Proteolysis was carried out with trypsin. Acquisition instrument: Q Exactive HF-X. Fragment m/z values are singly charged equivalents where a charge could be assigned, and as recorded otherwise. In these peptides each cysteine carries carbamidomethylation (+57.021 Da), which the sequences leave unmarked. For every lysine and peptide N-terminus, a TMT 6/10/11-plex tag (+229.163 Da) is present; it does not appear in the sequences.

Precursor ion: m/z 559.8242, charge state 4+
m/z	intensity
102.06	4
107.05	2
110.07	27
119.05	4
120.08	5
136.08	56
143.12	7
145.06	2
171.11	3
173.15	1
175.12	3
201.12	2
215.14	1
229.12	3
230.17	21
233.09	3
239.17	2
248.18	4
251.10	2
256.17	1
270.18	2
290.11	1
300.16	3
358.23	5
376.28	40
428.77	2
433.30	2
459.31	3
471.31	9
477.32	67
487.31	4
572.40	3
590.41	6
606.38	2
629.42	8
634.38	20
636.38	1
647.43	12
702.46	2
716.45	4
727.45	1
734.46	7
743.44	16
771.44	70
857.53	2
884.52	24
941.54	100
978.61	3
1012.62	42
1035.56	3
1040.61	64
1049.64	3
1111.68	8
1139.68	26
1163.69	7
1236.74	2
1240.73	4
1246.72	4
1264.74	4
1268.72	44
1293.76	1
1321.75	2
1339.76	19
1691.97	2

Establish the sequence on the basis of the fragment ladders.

The precursor ion at m/z 559.8242 carries charge 4+, so its neutral mass is 2235.268 Da.

y series, read from the C-terminus, starting from water plus a proton (19.018):
y1 376.28: +357.26 = K(+229.16)
y2 477.32: +101.04 = T
y3 590.41: +113.09 = L/I
y4 647.43: +57.02 = G
y5 734.46: +87.03 = S
Difference between MH+ and the last y ion: 1501.81 = a stretch that the mass alone does not identify

Stepping through the b ions from the N-terminus, beginning from a proton (1.007):
b1 358.23: +357.22 = Q with the terminal +229.16
b2 471.31: +113.08 = L/I
b3 634.38: +163.07 = Y
b4 771.44: +137.06 = H
b5 884.52: +113.08 = L/I
b6 941.54: +57.02 = G
b7 1040.61: +99.07 = V
b8 1139.68: +99.07 = V
b9 1268.72: +129.04 = E
b10 1339.76: +71.04 = A

The complement of y 734.46 lies 163.06 from b 1339.76: Y

QLYHLGVVEAYSGLTK is the matched peptide, and its calculated mass is 2235.267 Da. Note that the steps do not separate L from I.

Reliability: 0.99
Identified fragments:
| m/z | ion |
|---|---|
| 102.06 | immonium E |
| 110.07 | immonium H |
| 136.08 | immonium Y |
| 143.12 | int(LG-CO) |
| 145.06 | int(SG) |
| 171.11 | int(LG) |
| 201.12 | int(VE-CO) |
| 215.14 | int(LT) |
| 229.12 | int(VE) |
| 230.17 | whole tag |
| 233.09 | int(YS-H2O) |
| 239.17 | y2++ |
| 251.10 | int(YS) |
| 256.17 | int(GVV) |
| 270.18 | int(LGV) |
| 300.16 | int(VEA) |
| 358.23 | b1+ |
| 376.28 | y1+ |
| 459.31 | y2-H2O+ |
| 471.31 | b2+ |
| 477.32 | y2+ |
| 572.40 | y3-H2O+ |
| 590.41 | y3+ |
| 606.38 | a3+ |
| 629.42 | y4-H2O+ |
| 634.38 | b3+ |
| 647.43 | y4+ |
| 716.45 | y5-H2O+ |
| 734.46 | y5+ |
| 743.44 | a4+ |
| 771.44 | b4+ |
| 884.52 | b5+ |
| 941.54 | b6+ |
| 1012.62 | a7+ |
| 1040.61 | b7+ |
| 1111.68 | a8+ |
| 1139.68 | b8+ |
| 1240.73 | a9+ |
| 1268.72 | b9+ |
| 1321.75 | b10-H2O+ |
| 1339.76 | b10+ |